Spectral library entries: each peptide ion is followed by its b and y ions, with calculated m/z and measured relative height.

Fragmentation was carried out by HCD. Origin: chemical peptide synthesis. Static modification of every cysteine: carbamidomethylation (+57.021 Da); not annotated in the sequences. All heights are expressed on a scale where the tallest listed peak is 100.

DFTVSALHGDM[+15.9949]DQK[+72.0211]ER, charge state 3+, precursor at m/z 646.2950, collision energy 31
175.119: 54.69 y1
263.103: 68.95 b2
304.162: 10.06 y2
364.150: 33.33 b3
436.219: 6.07 b8(2+)
504.278: 12.78 y3
533.727: 1.16 y8(2+)
602.257: 57.52 y9(2+)
621.288: 1.03 b6
632.336: 17.76 y4
658.799: 11.66 y10(2+)
694.317: 24.98 y11(2+)
717.304: 0.82 b13(2+)
737.833: 100.00 y12(2+)
747.363: 13.92 y5
787.367: 55.27 y13(2+)
817.362: 0.45 b14(2+)
837.891: 55.13 y14(2+)
894.399: 9.88 y6
1009.425: 4.40 y7
1043.479: 3.59 b10
1066.447: 39.62 y8
1203.506: 8.98 y9
1316.590: 1.90 y10
1474.659: 1.20 y12

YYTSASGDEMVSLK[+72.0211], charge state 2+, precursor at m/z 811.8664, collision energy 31
219.134: 5.55 y1
327.134: 97.56 b2
428.182: 43.90 b3
519.245: 8.75 y9(2+)
586.251: 33.28 b5
673.283: 1.95 b6
778.401: 36.50 y6
893.428: 10.85 y7
950.450: 60.35 y8
1037.482: 100.00 y9
1108.519: 47.24 y10
1195.551: 62.55 y11
1296.599: 93.80 y12
1459.662: 2.73 y13

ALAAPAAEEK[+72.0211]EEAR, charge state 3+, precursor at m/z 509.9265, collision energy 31
175.119: 58.20 y1
185.128: 96.53 b2
246.156: 40.43 y2
256.166: 83.69 b3
327.203: 37.23 b4
352.682: 19.30 y5(2+)
375.199: 59.47 y3
417.204: 11.90 y6(2+)
424.255: 21.74 b5
495.293: 25.49 b6
504.241: 91.26 y4
517.243: 8.93 y8(2+)
552.762: 0.78 y9(2+)
566.330: 10.76 b7
577.290: 4.73 b11(2+)
601.288: 100.00 y10(2+)
636.807: 7.23 y11(2+)
672.326: 9.99 y12(2+)
695.372: 9.01 b8
704.357: 60.50 y5
824.415: 2.33 b9
833.400: 49.98 y6
962.443: 30.66 y7
1033.480: 46.63 y8
1104.517: 23.43 y9
1201.570: 8.55 y10

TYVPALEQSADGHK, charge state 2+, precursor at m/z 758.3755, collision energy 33
147.113: 7.01 y1
265.118: 97.85 b2
284.172: 2.40 y2
341.193: 11.66 y3
364.187: 6.57 b3
456.220: 4.88 y4
492.741: 2.56 y9(2+)
527.257: 4.11 y5
528.259: 4.23 y10(2+)
576.786: 48.68 y11(2+)
614.289: 13.95 y6
626.320: 7.38 y12(2+)
742.348: 13.21 y7
871.390: 21.37 y8
984.474: 22.68 y9
1055.512: 15.91 y10
1152.564: 100.00 y11
1251.633: 5.90 y12

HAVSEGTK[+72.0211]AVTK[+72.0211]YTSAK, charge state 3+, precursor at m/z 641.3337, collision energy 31
147.113: 100.00 y1
209.103: 7.85 b2
218.150: 5.07 y2
305.182: 5.55 y3
308.172: 3.41 b3
406.230: 4.41 y4
435.732: 5.13 y7(2+)
441.719: 7.34 b8(2+)
477.238: 4.15 b9(2+)
524.246: 2.97 b5
569.293: 12.78 y5
577.296: 3.05 b11(2+)
620.843: 18.18 y10(2+)
671.367: 1.57 y11(2+)
682.315: 28.96 b7
764.399: 1.61 y13(2+)
769.409: 18.41 y6
870.457: 21.09 y7
882.432: 5.22 b8
888.444: 1.37 b16(2+)
953.469: 3.68 b9
969.525: 6.82 y8
1040.562: 9.47 y9
1052.537: 1.73 b10
1153.585: 1.33 b11
1240.678: 1.01 y10
1341.726: 0.44 y11
1353.701: 0.40 b12

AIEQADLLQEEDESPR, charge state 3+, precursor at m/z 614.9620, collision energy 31
136.589: 0.94 y2(2+)
175.119: 28.64 y1
180.106: 1.23 y3(2+)
185.128: 33.33 b2
272.172: 29.91 y2
314.171: 9.85 b3
359.204: 48.07 y3
366.662: 1.68 y6(2+)
431.183: 0.43 y7(2+)
442.230: 13.06 b4
488.246: 45.29 y4
495.212: 6.77 y8(2+)
513.267: 7.57 b5
551.754: 1.50 y9(2+)
603.273: 60.45 y5
608.296: 0.56 y10(2+)
628.294: 42.48 b6
732.316: 72.02 y6
741.378: 38.45 b7
854.462: 11.54 b8
861.358: 100.00 y7
886.421: 1.27 y15(2+)
982.520: 4.46 b9
989.417: 32.23 y8
1102.501: 7.63 y9
1111.563: 1.48 b10
1215.585: 3.34 y10
1240.606: 0.43 b11
1330.612: 3.77 y11
1401.649: 2.96 y12

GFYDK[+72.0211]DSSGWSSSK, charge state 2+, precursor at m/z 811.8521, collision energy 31
147.113: 24.51 y1
205.097: 59.42 b2
234.145: 26.90 y2
321.177: 40.33 y3
368.160: 14.31 b3
408.209: 76.95 y4
443.185: 3.32 b7(2+)
483.187: 11.03 b4
486.701: 0.42 b8(2+)
570.762: 6.70 y10(2+)
594.288: 31.10 y5
628.276: 3.22 y11(2+)
651.310: 32.71 y6
683.304: 10.70 b5
709.807: 7.93 y12(2+)
738.342: 38.45 y7
783.341: 1.51 y13(2+)
798.330: 2.53 b6
825.374: 70.21 y8
885.362: 0.57 b7
940.401: 100.00 y9
1140.517: 38.89 y10
1255.544: 65.43 y11
1302.527: 0.70 b11
1418.607: 16.87 y12
1476.591: 0.19 b13

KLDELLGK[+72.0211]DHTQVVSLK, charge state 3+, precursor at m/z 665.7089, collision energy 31
147.113: 100.00 y1
242.186: 18.34 b2
260.197: 30.27 y2
300.174: 17.61 b5(2+)
347.229: 46.34 y3
357.213: 19.99 b3
446.297: 14.10 y4
486.256: 7.45 b4
513.783: 7.19 y9(2+)
542.798: 2.05 b9(2+)
545.366: 6.21 y5
611.327: 25.53 b10(2+)
613.841: 4.52 y10(2+)
642.351: 23.23 y11(2+)
661.851: 3.73 b11(2+)
673.424: 4.97 y6
698.893: 38.13 y12(2+)
712.424: 12.62 b6
725.880: 21.62 b12(2+)
755.435: 30.71 y13(2+)
774.472: 20.42 y7
775.415: 27.34 b13(2+)
819.957: 7.95 y14(2+)
824.949: 1.67 b14(2+)
868.465: 21.11 b15(2+)
877.470: 32.70 y15(2+)
911.531: 8.58 y8
925.007: 2.37 b16(2+)
934.012: 39.21 y16(2+)
1026.558: 12.74 y9
1084.589: 23.39 b9
1226.674: 1.50 y10
1283.695: 12.73 y11
1396.779: 6.06 y12

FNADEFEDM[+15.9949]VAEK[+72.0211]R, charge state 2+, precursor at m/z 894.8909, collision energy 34
175.119: 38.82 y1
262.119: 100.00 b2
333.156: 24.51 b3
375.235: 53.86 y2
448.183: 16.77 b4
504.278: 35.86 y3
575.315: 63.43 y4
577.225: 6.14 b5
674.383: 27.08 y5
821.419: 22.49 y6
936.445: 31.91 y7
1065.488: 56.25 y8
1212.557: 34.18 y9
1341.599: 15.28 y10
1456.626: 16.20 y11
1527.663: 10.80 y12

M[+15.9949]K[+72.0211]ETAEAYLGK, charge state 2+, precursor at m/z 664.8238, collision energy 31
147.113: 22.49 y1
204.134: 100.00 y2
317.218: 57.03 y3
348.159: 61.43 b2
376.203: 0.72 y7(2+)
389.668: 0.23 b6(2+)
425.187: 4.28 b7(2+)
477.201: 38.89 b3
480.282: 27.81 y4
551.319: 26.54 y5
578.249: 8.61 b4
591.306: 7.04 y10(2+)
649.286: 7.48 b5
680.361: 17.13 y6
751.398: 30.64 y7
778.329: 10.06 b6
849.366: 11.57 b7
852.446: 59.57 y8
981.489: 65.38 y9
1012.429: 6.21 b8
1125.513: 1.86 b9
1181.605: 6.89 y10
1182.535: 0.87 b10

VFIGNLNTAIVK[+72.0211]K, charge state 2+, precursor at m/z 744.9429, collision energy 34
147.113: 16.97 y1
247.144: 100.00 b2
347.229: 65.97 y2
360.228: 3.47 b3
417.250: 3.63 b4
446.297: 37.40 y3
531.293: 3.53 b5
559.381: 24.37 y4
630.419: 21.36 y5
644.377: 2.86 b6
731.466: 25.02 y6
845.509: 48.44 y7
930.504: 2.13 b9
958.593: 18.01 y8
1072.636: 18.29 y9
1129.658: 78.27 y10
1242.742: 35.06 y11
1389.810: 2.50 y12

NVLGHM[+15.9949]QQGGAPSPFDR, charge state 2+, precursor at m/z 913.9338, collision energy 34
175.119: 89.01 y1
214.119: 66.94 b2
327.203: 14.69 b3
521.283: 32.81 b5
534.267: 40.31 y4
621.299: 12.49 y5
668.318: 9.36 b6
718.352: 100.00 y6
722.325: 19.37 y13(2+)
750.836: 10.39 y14(2+)
789.389: 11.96 y7
807.378: 13.88 y15(2+)
846.410: 20.97 y8
903.432: 81.69 y9
1031.490: 34.72 y10
1109.516: 8.80 b11
1159.549: 65.09 y11
1306.584: 22.00 y12
1500.665: 12.59 y14

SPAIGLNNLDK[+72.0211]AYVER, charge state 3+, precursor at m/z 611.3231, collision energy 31
175.119: 72.07 y1
185.092: 100.00 b2
202.119: 19.75 y3(2+)
256.129: 36.04 b3
283.650: 0.43 y4(2+)
369.213: 17.43 b4
403.230: 29.61 y3
419.227: 8.35 y6(2+)
426.235: 17.94 b5
476.740: 2.42 y7(2+)
539.319: 14.76 b6
566.293: 70.26 y4
590.304: 21.46 y9(2+)
637.330: 82.67 y5
653.362: 8.68 b7
703.867: 3.14 y11(2+)
764.904: 2.57 b14(2+)
767.405: 31.18 b8
829.425: 9.56 b15(2+)
837.446: 52.44 y6
952.473: 39.79 y7
995.516: 10.17 b10
1065.557: 2.50 y8
1179.600: 2.86 y9
1195.632: 5.31 b11
1266.669: 4.63 b12
1293.643: 1.39 y10
1429.732: 0.91 b13

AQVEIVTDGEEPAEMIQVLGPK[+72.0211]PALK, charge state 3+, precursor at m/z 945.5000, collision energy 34
147.113: 19.30 y1
200.103: 27.47 b2
260.197: 13.82 y2
299.171: 12.78 b3
428.214: 23.33 b4
428.287: 100.00 y4
541.298: 24.93 b5
640.366: 19.40 b6
725.456: 37.72 y6
782.477: 95.31 y7
856.441: 5.40 b8
895.561: 35.38 y8
994.630: 16.98 y9
1042.505: 6.95 b10
1122.688: 10.75 y10
1171.548: 18.38 b11
1235.772: 7.01 y11